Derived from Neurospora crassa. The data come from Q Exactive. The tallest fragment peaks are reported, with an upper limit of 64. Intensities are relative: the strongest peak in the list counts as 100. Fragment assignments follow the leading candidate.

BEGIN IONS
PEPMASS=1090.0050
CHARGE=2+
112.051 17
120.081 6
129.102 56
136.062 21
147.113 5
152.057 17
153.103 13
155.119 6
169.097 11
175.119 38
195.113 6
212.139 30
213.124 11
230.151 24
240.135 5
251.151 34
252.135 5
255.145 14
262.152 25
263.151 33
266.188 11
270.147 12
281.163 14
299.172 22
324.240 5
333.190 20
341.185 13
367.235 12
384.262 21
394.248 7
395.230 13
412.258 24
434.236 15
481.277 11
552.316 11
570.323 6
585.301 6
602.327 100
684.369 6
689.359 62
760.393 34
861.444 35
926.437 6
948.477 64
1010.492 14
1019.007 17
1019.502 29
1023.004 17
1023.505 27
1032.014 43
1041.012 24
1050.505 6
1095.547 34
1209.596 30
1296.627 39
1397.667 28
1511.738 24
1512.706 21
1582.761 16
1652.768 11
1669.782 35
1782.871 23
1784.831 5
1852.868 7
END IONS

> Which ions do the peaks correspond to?
175.119 [y1 +R], 262.152 [y2 +S], 333.190 [y3 +A], 434.236 [y4 +T], 602.327 [y6 +PA], 689.359 [y7 +S], 760.393 [y8 +A], 861.444 [y9 +T], 948.477 [y10 +S], 1095.547 [y11 +F], 1209.596 [y12 +N], 1296.627 [y13 +S], 1397.667 [y14 +T], 1582.761 [y16 +AN], 1669.782 [y17 +S], 1782.871 [y18 +I], 230.151 [b2 +KT], 585.301 [y6-NH3], 1652.768 [y17-NH3], 926.437 [y19-H3PO4²⁺], 212.139 [b2-H2O], 213.124 [b2-NH3], 299.172 [b3-H3PO4], 412.258 [b4-H3PO4], 570.323 [b6-H3PO4], 684.369 [b7-H3PO4], 1041.012 [precursor-H3PO4²⁺], 169.097 [internal PA], 252.135 [internal PAT-H2O], 270.147 [internal PAT], 341.185 [internal PATA], 120.081 [imm. F]

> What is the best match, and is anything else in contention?
KTS[Phospho]ISANTSNFSTASPATASR
Assignment confidence: strong, 90%
Alternative assignments: KT[Phospho]SISANTSNFSTASPATASR (very weak, 5%)
The site of the modification is ambiguous.